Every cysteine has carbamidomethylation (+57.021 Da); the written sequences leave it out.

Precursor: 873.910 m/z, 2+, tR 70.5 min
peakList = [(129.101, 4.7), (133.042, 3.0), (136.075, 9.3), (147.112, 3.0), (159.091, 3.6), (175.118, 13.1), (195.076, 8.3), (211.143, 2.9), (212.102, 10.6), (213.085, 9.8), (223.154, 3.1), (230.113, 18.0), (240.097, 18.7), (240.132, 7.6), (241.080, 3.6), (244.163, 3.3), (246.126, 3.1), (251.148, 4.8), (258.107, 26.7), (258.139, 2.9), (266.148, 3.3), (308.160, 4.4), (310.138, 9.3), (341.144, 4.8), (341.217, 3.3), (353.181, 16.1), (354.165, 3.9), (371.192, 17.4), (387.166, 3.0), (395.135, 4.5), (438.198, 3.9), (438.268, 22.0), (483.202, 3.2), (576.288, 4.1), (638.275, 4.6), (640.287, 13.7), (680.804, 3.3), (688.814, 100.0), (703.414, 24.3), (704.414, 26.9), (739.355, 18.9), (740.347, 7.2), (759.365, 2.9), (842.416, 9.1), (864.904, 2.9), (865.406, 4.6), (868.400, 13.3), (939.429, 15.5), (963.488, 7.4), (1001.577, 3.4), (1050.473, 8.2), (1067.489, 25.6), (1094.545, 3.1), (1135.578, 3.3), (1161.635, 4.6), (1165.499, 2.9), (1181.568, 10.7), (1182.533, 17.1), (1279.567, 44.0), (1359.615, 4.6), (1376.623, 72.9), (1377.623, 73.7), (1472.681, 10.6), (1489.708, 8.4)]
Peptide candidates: {"QELPPDQAEYCIQR": "99%"}
Formula: C74H115N21O26S
Matched intensity: 72%
Backbone bonds with an ion: 9 of 13
Protein: F-actin cross-linking protein (MEDL_7186, A0A8S3Q5J1)
Species: Mytilus edulis
Residues the ladder does not order: Q1-E2, P5-D6, C11-Q13
Assignments:
175.118	y1
576.288	y4
739.355	y5
868.400	y6
939.429	y7
1067.489	y8
1279.567	y10
640.287	y10++
1376.623	y11
688.814	y11++
1489.708	y12
258.107	b2
371.192	b3
1050.473	y8-NH3
1165.499	y9-NH3
1472.681	y12-NH3
240.097	b2-H2O
241.080	b2-NH3
353.181	b3-H2O
354.165	b3-NH3
230.113	a2
864.904	precursor-H2O++
211.143	internal LP
213.085	internal PD
310.138	internal PPD
341.144	internal PDQ
438.198	internal PPDQ
638.275	internal PPDQAE
133.042	immonium C(cam)
136.075	immonium Y
865.406	precursor-H2O++ 13C
1377.623	y11 13C

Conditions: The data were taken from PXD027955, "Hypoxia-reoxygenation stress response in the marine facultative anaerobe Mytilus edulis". Organism: Mytilus edulis. Sample details: material: digestive gland mitochondria; extract: phosphoprotein enrichment; treatment: hypoxia-reoxygenation (10 min anoxia, 15 min reoxygenation). Peptides were generated by digestion with trypsin. The instrument used was Q Exactive.